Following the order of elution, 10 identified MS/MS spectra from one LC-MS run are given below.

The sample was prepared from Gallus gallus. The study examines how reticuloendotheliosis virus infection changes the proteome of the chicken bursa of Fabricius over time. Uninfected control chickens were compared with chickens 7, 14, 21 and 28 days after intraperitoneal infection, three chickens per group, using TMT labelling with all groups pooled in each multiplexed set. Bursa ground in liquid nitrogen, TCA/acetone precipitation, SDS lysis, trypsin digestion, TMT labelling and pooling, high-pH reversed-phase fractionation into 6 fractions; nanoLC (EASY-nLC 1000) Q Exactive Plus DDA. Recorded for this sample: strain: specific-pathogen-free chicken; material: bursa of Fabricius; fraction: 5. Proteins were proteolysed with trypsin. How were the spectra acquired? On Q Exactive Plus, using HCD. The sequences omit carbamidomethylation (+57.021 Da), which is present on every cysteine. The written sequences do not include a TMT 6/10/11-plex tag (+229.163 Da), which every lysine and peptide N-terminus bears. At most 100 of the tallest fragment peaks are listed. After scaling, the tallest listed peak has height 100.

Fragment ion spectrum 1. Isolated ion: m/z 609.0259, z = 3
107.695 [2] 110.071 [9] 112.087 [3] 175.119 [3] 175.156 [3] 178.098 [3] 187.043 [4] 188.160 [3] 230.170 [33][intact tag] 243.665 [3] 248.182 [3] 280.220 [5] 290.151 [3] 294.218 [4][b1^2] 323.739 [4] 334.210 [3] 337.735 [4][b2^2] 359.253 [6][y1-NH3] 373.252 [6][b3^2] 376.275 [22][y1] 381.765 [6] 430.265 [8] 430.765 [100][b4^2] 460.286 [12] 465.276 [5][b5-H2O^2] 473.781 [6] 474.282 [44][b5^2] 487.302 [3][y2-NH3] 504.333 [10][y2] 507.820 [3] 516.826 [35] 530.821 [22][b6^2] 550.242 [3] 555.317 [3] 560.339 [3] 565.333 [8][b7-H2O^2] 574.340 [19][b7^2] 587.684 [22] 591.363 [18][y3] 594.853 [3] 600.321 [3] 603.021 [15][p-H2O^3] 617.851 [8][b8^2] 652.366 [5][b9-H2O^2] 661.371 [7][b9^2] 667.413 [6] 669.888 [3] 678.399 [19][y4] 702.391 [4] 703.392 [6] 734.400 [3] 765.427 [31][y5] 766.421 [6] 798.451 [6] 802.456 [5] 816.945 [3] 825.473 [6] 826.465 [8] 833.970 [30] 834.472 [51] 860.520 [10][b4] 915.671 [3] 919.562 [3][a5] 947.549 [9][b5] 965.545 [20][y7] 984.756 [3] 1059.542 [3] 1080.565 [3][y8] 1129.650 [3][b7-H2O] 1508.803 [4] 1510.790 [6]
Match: KSADSISSSQK
Estimated probability: 99%
Other possibilities: none
Modified residues: only the fixed ones | Mass error: -0.1 ppm | Backbone bonds with an ion: 10 of 10

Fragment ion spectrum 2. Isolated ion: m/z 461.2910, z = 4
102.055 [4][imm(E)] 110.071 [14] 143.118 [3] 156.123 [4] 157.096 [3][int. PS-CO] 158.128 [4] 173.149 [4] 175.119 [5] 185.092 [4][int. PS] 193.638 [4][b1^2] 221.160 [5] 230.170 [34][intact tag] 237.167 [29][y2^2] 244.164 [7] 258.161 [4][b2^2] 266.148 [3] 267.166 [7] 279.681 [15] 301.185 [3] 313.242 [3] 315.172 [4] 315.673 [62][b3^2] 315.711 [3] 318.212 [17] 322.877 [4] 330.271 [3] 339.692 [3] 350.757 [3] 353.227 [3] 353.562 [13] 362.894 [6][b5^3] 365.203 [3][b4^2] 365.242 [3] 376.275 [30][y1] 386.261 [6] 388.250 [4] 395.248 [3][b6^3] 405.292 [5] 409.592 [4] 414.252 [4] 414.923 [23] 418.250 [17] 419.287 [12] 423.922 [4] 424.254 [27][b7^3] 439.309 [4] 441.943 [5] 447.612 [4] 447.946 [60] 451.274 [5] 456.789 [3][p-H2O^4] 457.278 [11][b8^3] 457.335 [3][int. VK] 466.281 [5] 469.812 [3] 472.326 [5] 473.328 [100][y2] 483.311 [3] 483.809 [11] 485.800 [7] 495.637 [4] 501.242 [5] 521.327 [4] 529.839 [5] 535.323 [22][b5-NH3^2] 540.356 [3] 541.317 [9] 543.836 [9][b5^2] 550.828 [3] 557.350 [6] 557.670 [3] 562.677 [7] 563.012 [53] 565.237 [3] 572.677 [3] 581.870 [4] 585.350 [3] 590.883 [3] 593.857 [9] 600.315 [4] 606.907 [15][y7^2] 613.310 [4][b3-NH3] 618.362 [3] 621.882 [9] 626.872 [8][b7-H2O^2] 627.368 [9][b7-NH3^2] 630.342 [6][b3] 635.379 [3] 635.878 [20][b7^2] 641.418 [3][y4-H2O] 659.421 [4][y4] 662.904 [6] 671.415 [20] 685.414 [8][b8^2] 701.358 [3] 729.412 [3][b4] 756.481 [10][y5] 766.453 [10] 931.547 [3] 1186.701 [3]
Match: REDVKPSVPK
Estimated probability: 99%
Other possibilities: none
Modified residues: only the fixed ones | Mass error: +0.3 ppm | Backbone bonds with an ion: 9 of 9

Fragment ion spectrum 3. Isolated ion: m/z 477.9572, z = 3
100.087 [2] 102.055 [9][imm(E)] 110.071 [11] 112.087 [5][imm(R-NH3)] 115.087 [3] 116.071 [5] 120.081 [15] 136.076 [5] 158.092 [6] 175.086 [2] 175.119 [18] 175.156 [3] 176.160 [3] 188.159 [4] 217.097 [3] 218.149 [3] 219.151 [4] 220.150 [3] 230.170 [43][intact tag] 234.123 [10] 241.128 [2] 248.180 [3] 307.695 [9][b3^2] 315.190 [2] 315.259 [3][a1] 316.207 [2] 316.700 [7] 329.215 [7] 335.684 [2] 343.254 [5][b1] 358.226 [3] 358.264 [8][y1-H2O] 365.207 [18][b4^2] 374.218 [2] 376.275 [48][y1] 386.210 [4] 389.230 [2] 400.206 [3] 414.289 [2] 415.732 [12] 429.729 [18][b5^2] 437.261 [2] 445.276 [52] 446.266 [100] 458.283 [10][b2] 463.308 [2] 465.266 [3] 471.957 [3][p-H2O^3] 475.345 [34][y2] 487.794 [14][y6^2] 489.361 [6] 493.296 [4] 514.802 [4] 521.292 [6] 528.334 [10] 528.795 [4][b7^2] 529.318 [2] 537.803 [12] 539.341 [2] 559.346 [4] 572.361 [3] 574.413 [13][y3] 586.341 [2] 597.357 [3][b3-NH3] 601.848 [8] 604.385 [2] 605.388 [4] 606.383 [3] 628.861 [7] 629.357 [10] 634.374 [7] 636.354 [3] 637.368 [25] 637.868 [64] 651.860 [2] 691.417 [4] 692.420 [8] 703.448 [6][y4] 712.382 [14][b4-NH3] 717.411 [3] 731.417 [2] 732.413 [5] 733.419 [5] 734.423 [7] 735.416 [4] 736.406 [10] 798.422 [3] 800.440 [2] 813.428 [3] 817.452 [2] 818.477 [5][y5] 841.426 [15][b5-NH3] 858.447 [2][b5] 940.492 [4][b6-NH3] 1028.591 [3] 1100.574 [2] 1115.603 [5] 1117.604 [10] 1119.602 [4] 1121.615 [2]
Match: LDRDEVVK
Estimated probability: 99%
Other possibilities: none
Modified residues: only the fixed ones | Mass error: -0.1 ppm | Backbone bonds with an ion: 7 of 7

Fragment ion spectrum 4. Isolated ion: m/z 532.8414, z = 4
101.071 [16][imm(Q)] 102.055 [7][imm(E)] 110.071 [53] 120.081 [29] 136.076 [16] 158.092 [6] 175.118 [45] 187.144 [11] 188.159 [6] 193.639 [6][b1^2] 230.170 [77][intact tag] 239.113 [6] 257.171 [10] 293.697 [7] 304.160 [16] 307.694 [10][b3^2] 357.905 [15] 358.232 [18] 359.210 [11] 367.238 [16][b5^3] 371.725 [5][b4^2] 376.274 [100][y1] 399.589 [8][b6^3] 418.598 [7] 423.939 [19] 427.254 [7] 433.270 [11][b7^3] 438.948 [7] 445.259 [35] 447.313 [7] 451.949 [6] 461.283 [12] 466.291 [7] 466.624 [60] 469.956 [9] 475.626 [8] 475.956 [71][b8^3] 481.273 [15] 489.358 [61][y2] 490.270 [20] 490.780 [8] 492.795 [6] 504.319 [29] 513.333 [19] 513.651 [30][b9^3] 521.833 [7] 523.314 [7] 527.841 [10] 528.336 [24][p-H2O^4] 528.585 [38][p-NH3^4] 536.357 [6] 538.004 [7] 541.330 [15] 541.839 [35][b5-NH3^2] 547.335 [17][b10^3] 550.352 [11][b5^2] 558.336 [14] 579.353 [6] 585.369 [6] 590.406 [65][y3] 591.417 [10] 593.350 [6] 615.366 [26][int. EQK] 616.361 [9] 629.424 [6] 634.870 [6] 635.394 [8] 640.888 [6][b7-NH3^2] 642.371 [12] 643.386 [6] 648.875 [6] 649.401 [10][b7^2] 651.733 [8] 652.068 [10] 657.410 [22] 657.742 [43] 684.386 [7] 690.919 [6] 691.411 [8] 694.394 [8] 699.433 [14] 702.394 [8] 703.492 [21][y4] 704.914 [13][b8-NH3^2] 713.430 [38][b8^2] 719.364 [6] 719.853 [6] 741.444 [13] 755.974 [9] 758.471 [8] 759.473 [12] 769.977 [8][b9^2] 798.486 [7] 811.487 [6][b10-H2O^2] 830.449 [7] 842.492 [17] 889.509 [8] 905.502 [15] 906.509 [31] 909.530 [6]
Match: RVEQKPTQLTLK
Estimated probability: 99%
Other possibilities: none
Modified residues: only the fixed ones | Mass error: +0.8 ppm | Backbone bonds with an ion: 10 of 11

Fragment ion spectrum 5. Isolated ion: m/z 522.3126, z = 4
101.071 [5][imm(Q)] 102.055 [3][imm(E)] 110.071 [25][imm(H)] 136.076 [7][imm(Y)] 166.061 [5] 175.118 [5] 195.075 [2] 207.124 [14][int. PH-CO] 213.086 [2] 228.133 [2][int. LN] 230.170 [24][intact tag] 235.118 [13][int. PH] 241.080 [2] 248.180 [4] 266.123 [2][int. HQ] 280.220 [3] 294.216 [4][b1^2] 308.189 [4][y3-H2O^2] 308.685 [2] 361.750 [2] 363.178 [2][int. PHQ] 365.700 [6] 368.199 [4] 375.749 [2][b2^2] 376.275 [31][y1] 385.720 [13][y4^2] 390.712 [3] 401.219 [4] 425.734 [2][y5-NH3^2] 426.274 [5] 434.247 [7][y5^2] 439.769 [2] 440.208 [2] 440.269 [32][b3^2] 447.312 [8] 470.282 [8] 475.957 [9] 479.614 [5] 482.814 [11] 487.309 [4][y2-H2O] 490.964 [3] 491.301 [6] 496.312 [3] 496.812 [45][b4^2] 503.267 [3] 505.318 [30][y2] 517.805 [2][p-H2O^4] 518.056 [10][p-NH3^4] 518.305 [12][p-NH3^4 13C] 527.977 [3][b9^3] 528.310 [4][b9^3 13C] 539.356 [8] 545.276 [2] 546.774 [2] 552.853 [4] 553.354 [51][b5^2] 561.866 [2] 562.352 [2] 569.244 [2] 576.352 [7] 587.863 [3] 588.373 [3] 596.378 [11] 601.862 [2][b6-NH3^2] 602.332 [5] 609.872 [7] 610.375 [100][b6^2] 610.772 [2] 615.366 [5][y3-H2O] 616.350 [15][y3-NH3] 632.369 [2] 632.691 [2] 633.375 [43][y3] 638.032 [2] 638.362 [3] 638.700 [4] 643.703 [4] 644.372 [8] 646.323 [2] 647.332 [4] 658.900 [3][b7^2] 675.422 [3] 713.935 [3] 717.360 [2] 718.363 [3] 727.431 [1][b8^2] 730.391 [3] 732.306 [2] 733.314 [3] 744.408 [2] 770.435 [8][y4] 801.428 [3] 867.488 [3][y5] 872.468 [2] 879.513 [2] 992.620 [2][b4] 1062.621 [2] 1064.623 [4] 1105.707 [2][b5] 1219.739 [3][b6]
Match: KYELLNPHQEK
Estimated probability: 99%
Other possibilities: none
Modified residues: only the fixed ones | Mass error: +1.0 ppm | Backbone bonds with an ion: 10 of 10

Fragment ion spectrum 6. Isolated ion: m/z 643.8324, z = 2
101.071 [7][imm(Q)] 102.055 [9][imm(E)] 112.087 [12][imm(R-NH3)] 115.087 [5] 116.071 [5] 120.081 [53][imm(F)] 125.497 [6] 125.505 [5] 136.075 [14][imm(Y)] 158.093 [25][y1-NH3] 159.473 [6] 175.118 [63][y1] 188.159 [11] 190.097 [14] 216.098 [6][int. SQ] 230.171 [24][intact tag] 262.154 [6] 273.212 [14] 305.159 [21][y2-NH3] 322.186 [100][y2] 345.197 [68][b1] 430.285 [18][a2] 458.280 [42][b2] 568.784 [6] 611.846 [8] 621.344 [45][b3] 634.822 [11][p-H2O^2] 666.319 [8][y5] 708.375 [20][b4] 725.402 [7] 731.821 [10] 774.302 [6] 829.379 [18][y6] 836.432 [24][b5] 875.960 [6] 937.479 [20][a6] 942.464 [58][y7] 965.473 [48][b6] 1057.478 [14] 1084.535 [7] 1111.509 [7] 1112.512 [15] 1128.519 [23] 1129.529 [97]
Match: DIYSQEFR
Estimated probability: 99%
Other possibilities: none
Modified residues: only the fixed ones | Mass error: -0.2 ppm | Backbone bonds with an ion: 7 of 7

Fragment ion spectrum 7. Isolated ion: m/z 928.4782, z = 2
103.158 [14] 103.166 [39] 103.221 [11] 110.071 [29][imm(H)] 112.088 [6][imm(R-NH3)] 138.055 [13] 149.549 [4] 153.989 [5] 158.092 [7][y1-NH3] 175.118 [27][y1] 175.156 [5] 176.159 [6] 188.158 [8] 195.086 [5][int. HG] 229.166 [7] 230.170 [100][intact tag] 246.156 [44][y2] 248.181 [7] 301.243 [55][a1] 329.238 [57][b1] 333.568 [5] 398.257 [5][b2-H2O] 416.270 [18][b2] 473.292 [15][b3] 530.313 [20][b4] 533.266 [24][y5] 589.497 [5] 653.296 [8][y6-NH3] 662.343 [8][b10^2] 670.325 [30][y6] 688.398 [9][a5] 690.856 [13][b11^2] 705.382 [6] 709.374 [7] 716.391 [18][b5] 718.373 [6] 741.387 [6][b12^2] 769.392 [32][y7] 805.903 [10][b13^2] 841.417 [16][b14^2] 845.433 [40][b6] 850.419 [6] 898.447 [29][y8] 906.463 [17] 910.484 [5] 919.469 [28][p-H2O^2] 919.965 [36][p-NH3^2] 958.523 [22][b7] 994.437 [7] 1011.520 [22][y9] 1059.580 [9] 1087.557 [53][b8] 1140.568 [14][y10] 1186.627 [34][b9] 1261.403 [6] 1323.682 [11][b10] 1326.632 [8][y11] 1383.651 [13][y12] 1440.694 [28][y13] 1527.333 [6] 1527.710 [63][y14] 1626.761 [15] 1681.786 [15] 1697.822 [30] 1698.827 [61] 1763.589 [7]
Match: VSGGWELEVHGTEAR
Estimated probability: 99%
Other possibilities: none
Modified residues: only the fixed ones | Mass error: -0.5 ppm | Backbone bonds with an ion: 14 of 14

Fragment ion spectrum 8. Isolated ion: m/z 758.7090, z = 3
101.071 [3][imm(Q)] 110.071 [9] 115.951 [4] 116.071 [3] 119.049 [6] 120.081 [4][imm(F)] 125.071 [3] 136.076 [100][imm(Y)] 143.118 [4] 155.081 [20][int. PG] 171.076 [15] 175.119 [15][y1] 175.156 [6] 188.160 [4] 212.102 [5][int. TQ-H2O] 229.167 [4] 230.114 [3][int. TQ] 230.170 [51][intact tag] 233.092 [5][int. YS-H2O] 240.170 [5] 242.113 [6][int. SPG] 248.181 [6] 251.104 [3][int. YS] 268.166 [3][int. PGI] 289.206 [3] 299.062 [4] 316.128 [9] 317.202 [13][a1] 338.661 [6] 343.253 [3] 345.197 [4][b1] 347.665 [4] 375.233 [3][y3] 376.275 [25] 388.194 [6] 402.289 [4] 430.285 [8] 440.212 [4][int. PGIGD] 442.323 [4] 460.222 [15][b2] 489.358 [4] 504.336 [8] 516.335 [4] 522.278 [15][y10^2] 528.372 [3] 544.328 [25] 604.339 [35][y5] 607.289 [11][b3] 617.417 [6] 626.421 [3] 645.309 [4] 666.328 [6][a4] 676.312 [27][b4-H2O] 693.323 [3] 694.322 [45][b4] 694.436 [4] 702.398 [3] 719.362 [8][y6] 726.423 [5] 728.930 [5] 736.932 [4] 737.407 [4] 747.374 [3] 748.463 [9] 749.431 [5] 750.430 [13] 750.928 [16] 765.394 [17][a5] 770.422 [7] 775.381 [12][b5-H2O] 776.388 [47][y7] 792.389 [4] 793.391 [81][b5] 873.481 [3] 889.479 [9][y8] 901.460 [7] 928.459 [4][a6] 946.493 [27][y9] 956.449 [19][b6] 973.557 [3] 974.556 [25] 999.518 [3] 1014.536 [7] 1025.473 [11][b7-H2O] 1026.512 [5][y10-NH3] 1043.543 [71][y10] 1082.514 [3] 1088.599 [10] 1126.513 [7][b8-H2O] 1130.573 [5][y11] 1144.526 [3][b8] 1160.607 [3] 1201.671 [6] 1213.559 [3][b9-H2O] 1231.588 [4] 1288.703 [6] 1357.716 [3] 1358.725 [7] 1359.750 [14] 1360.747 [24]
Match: DDFSVYSTSPGIGDTQTVR
Estimated probability: 99%
Other possibilities: none
Modified residues: only the fixed ones | Mass error: +1.6 ppm | Backbone bonds with an ion: 15 of 18
Likely interfering peptide: SLNPEMLQK [z=2] - y1 376.275, b2 430.285, y2 504.336, b3 544.328, y3 617.417, b5 770.422, b6 901.460, y6 974.556, y7 1088.599, y8 1201.671

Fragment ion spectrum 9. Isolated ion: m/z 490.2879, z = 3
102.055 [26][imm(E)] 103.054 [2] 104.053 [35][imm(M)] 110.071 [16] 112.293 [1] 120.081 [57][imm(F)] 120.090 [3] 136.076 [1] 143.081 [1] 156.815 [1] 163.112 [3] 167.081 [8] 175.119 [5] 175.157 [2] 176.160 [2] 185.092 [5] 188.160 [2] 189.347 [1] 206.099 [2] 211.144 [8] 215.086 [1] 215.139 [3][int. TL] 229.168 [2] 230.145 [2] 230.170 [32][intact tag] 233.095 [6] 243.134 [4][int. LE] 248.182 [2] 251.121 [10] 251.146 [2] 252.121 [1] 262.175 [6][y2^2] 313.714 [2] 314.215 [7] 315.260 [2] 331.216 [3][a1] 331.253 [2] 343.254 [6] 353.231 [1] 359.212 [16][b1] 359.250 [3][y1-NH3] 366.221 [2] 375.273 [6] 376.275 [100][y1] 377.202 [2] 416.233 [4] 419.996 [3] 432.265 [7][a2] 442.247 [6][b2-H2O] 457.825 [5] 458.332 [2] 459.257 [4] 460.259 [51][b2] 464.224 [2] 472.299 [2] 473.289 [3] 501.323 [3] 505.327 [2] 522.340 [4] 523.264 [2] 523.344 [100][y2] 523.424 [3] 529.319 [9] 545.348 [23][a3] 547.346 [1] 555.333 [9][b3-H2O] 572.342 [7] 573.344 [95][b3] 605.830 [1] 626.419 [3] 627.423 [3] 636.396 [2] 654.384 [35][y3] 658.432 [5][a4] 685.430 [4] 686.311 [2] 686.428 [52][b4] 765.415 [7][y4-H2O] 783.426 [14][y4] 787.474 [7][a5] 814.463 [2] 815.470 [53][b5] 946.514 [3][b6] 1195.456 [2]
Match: ETLLEMFK
Estimated probability: 99%
Other possibilities: none
Modified residues: only the fixed ones | Mass error: +0.4 ppm | Backbone bonds with an ion: 7 of 7

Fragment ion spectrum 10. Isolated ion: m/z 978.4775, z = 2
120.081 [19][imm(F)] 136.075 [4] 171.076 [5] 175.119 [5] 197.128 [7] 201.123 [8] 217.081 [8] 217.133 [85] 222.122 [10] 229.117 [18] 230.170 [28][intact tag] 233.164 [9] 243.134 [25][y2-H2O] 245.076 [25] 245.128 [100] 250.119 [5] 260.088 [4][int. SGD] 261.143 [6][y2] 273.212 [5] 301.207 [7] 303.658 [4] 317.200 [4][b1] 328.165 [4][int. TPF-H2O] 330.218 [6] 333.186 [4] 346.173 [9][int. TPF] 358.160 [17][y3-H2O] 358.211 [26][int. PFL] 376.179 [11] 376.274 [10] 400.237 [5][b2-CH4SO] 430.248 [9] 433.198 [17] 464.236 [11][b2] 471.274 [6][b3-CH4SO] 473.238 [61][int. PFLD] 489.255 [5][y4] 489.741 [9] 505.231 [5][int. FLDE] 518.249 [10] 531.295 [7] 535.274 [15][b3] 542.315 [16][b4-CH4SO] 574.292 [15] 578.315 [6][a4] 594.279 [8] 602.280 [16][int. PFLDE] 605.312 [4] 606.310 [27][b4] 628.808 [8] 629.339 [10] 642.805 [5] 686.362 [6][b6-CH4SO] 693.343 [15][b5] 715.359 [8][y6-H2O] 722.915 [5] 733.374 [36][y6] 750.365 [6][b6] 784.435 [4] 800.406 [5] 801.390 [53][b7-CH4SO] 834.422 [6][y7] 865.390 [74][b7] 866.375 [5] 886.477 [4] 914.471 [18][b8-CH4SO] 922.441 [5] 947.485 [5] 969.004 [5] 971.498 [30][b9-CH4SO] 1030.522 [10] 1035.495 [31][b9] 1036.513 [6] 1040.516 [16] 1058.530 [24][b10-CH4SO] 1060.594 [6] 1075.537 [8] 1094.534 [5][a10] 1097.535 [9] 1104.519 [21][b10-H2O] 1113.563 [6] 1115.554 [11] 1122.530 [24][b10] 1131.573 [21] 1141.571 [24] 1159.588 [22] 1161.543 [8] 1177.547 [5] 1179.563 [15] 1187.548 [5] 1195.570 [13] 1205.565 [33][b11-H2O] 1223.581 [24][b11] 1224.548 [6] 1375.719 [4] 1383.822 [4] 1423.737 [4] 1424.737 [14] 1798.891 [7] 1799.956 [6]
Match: SM[Oxidation]AASGDLGSTPFLDEL
Estimated probability: 99%
Other possibilities: none
Modified residues: oxidation on M2 | Mass error: +0.4 ppm | Backbone bonds with an ion: 12 of 16